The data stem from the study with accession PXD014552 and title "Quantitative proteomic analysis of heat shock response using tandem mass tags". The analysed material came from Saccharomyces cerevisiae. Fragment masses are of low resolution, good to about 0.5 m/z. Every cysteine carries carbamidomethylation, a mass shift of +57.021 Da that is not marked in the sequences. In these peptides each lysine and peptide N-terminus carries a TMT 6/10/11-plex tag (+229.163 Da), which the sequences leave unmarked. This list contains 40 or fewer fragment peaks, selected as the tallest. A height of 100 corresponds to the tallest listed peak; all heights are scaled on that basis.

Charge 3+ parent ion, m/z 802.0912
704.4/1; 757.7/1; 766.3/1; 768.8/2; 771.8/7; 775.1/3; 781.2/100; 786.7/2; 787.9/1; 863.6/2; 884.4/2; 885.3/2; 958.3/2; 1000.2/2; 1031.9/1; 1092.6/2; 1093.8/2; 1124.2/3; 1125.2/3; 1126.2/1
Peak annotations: -
Peptide: none found
Observed mass: 2403.252 Da